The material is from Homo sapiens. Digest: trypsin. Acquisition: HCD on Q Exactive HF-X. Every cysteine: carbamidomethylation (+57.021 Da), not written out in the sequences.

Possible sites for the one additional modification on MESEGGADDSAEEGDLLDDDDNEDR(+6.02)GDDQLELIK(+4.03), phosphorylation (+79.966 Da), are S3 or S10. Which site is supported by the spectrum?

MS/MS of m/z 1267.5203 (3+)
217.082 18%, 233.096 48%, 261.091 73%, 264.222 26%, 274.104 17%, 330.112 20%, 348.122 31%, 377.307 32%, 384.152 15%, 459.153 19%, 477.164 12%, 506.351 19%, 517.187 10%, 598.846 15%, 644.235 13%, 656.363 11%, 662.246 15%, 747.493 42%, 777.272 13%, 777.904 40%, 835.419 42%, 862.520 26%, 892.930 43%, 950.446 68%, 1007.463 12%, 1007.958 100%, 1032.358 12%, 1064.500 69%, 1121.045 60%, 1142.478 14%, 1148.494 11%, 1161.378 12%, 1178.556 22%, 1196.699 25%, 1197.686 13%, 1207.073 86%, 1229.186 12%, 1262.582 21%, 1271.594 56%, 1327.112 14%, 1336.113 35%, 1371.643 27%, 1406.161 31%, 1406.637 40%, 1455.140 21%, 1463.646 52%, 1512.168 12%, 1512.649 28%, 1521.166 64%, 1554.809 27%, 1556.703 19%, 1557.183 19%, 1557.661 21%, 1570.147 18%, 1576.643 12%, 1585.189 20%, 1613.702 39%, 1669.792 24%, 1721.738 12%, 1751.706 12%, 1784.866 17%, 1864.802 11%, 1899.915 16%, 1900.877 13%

The location is S10: MESEGGADDS(+79.97)AEEGDLLDDDDNEDR(+6.02)GDDQLELIK(+4.03). The modification must be on S10, not on S3, to fit b3 at 348.122, y25++ at 1455.140 and y26++ at 1512.649.

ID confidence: 99%
Peak assignments:
  264.222 y2
  377.307 y3
  506.351 y4
  747.493 y6
  862.520 y7
  1196.699 y10
  598.846 y10++
  656.363 y11++
  1554.809 y13
  777.904 y13++
  835.419 y14++
  1784.866 y15
  892.930 y15++
  950.446 y16++
  1007.958 y17++
  1064.500 y18++
  1121.045 y19++
  1178.556 y20++
  1207.073 y21++
  1271.594 y22++
  1336.113 y23++
  1371.643 y24++
  1455.140 y25++
  1512.649 y26++
  1570.147 y27++
  261.091 b2
  348.122 b3
  477.164 b4
  662.246 b7
  777.272 b8
  1262.582 y22-H2O++
  1327.112 y23-H2O++
  1406.161 y25-H3PO4++
  1463.646 y26-H3PO4++
  1521.166 y27-H3PO4++
  1556.703 y28-H3PO4++
  1585.189 y29-H3PO4++
  1613.702 y30-H3PO4++
  1721.738 y32-H3PO4++
  330.112 b3-H2O
  459.153 b4-H2O
  644.235 b7-H2O
  1032.358 b11-H3PO4
  233.096 a2
  217.082 int(ES)
  274.104 int(SEG)